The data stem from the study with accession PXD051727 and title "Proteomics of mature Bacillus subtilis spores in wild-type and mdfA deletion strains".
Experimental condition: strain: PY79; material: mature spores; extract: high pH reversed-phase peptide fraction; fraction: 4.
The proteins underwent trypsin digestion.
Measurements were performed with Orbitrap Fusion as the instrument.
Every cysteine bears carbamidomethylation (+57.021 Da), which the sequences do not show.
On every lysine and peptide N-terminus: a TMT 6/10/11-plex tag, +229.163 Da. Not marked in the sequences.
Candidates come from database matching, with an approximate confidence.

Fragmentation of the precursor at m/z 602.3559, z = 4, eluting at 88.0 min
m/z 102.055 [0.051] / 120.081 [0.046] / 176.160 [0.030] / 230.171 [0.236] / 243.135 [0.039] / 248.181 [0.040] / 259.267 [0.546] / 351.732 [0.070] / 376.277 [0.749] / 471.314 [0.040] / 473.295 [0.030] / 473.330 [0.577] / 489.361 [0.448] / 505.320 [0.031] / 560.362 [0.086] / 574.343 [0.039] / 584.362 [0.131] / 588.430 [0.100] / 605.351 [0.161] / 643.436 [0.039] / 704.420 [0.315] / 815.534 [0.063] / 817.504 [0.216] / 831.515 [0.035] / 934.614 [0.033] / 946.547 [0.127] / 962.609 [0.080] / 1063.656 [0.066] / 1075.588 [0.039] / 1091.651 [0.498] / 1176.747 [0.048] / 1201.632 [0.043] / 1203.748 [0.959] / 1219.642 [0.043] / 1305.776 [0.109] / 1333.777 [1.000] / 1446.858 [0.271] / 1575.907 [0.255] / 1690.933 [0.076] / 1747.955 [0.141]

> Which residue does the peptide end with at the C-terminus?
The residue is lysine (K).

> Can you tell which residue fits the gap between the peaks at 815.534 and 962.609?
The interval measures 147.075 and matches phenylalanine (F), residue mass 147.068.

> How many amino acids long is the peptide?
Its length is 15 residues.

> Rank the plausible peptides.
1) KDLFELELEN[+0.9840]GAVLK: 0.95

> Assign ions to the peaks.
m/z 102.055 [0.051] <Imm-E> / 120.081 [0.046] <Imm-F> / 176.160 [0.030] <?> / 230.171 [0.236] <tag ion> / 243.135 [0.039] <EL internal> / 248.181 [0.040] <?> / 259.267 [0.546] <?> / 351.732 [0.070] <b2²⁺> / 376.277 [0.749] <y1> / 471.314 [0.040] <?> / 473.295 [0.030] <b4-NH3²⁺> / 473.330 [0.577] <?> / 489.361 [0.448] <y2> / 505.320 [0.031] <?> / 560.362 [0.086] <?> / 574.343 [0.039] <?> / 584.362 [0.131] <?> / 588.430 [0.100] <y3> / 605.351 [0.161] <?> / 643.436 [0.039] <?> / 704.420 [0.315] <?> / 815.534 [0.063] <b3> / 817.504 [0.216] <?> / 831.515 [0.035] <y6> / 934.614 [0.033] <a4> / 946.547 [0.127] <?> / 962.609 [0.080] <b4> / 1063.656 [0.066] <a5> / 1075.588 [0.039] <?> / 1091.651 [0.498] <b5> / 1176.747 [0.048] <?> / 1201.632 [0.043] <?> / 1203.748 [0.959] <?> / 1219.642 [0.043] <?> / 1305.776 [0.109] <a7> / 1333.777 [1.000] <b7> / 1446.858 [0.271] <b8> / 1575.907 [0.255] <b9> / 1690.933 [0.076] <b10> / 1747.955 [0.141] <b11>

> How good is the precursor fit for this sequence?
The error is -3.4 ppm, given a calculated m/z of 602.3579.